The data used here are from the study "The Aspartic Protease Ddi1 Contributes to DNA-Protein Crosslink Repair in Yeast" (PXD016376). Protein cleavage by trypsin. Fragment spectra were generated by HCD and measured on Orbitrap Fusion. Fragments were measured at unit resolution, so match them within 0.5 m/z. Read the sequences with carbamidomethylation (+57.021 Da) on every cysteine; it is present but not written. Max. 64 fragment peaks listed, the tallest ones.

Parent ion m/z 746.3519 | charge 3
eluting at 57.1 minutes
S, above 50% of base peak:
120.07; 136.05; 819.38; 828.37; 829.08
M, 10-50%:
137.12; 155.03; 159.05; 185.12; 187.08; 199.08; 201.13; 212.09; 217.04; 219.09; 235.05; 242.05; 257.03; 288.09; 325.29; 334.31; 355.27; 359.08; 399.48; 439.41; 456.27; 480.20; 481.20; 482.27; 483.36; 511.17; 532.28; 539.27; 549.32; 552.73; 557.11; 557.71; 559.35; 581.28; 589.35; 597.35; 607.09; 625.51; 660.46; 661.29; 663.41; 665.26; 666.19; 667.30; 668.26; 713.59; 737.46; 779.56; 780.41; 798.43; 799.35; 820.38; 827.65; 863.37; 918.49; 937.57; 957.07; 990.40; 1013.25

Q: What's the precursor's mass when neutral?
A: M = (m/z − 1.00728) × 3 = 2236.034 Da.

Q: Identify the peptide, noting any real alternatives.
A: HLSSNQMYTDAAVAYEMLGK[+8.0142] (prob. 99%)

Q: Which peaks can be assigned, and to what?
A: {"y1": 155.03, "y2": 212.09, "y3": 325.29, "y4": 456.27, "y7": 819.38, "y8": 918.49, "b5": 539.27, "b6": 667.30, "b6^2": 334.31, "b7": 798.43, "b8^2": 481.20, "b10^2": 589.35, "b12^2": 660.46, "b17^2": 957.07, "immonium Y": 136.05, "b6 M+1": 668.26, "b7 M+1": 799.35, "y7 M+1": 820.38}